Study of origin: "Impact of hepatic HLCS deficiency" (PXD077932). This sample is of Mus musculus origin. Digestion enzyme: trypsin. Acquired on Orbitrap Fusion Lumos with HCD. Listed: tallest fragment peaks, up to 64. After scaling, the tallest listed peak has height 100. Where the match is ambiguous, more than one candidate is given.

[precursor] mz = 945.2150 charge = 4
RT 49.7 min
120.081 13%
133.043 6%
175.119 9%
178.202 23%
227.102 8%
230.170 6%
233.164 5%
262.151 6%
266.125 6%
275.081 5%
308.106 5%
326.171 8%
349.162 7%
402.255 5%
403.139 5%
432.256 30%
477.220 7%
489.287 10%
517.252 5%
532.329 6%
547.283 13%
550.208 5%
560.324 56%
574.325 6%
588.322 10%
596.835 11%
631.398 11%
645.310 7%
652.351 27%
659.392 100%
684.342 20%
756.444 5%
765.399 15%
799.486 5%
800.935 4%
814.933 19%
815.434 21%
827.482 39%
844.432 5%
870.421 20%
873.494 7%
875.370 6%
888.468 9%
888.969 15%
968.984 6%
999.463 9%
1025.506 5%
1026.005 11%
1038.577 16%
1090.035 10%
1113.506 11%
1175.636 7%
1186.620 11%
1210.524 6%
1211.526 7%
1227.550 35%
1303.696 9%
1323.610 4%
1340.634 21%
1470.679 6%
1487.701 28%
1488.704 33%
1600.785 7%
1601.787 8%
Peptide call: (+229.16)-ATSAVPAPNHQPEVFC(+57.02)NQIFINNEWHDAVSR (prob. 0.99)
Modified residues: a TMT 6/10/11-plex tag on the N-terminus and carbamidomethylation on C16
Error: -0.3 ppm
Bonds covered: 25 of 30
Organism: Mus musculus
Measured neutral mass: 3776.831 Da
Termini: one end was not made by the enzyme
Stretches of unproven order: A1-T2, P8-N9, P12-E13, C16-N17, A28-V29
Marked peaks: y1 (175.119), y2 (262.151), y4 (432.256), y5 (547.283), y6 (684.342), y7 (870.421), y8 (999.463), y9 (1113.506), y10 (1227.550), y11 (1340.634), y12 (1487.701), y13 (1600.785), b2 (402.255), b3 (489.287), b4 (560.324), b5 (659.392), b6 (756.444), b7 (827.482), b9 (1038.577), b10 (1175.636), b10^2 (588.322), b11 (1303.696), b11^2 (652.351), b13^2 (765.399), b14^2 (814.933), b15^2 (888.468), b17^2 (1025.506), y10-17 (1210.524), y11-17 (1323.610), y12-17 (1470.679), a4 (532.329), a5 (631.398), a7 (799.486), int. PE (227.102), int. HQ (266.125), int. C(+57.02)N (275.081), int. FC(+57.02) (308.106), int. PEV (326.171), int. PNH (349.162), int. C(+57.02)NQ (403.139), int. PNHQ (477.220), int. PAPNH (517.252), int. FC(+57.02)NQ (550.208), int. PAPNHQ (645.310), immonium F (120.081), immonium C(cam) (133.043), whole tag (230.170), b14^2 13C (815.434), b15^2 13C (888.969), b17^2 13C (1026.005), y10-17 13C (1211.526), y12 13C (1488.704), y13 13C (1601.787)